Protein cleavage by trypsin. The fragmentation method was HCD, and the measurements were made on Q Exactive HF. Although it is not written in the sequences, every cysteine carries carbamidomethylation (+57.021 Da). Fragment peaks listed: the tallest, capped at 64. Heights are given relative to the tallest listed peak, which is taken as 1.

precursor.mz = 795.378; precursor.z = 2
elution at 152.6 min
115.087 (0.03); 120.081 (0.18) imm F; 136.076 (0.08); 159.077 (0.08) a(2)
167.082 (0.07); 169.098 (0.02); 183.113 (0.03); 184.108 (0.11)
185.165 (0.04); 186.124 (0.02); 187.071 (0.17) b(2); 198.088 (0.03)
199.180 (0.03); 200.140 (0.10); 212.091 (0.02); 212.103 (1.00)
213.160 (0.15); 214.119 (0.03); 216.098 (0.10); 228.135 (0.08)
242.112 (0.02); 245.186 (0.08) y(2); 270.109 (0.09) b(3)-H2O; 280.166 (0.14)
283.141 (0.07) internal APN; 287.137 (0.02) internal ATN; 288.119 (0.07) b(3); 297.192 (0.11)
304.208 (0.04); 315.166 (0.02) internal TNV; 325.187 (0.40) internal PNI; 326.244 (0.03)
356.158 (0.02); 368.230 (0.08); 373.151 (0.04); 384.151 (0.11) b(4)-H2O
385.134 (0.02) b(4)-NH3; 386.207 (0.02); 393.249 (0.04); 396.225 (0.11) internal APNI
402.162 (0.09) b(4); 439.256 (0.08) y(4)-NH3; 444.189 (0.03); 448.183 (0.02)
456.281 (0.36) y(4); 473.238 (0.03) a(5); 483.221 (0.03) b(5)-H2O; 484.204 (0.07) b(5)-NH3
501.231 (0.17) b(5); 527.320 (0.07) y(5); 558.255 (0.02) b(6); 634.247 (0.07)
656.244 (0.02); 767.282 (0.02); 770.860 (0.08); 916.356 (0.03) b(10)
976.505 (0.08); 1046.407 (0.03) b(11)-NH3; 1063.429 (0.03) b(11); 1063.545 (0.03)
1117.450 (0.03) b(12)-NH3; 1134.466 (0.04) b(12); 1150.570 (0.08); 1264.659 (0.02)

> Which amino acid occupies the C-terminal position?
L/I (leucine or isoleucine).

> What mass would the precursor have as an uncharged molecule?
Using (m/z − 1.00728) × 2, the mass is 1588.741 Da.

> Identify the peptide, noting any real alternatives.
DATNVGDEGGFAPNIL
Confidence: 99%
Other contenders: none in contention

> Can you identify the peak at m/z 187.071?
Ion: b(2). m/z: 187.071. Corresponds to the first 2 residues (DA), charge 1+.

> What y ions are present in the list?
y2, y4 and y5.

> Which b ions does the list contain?
b2, b3, b4, b5, b6, b10, b11 and b12.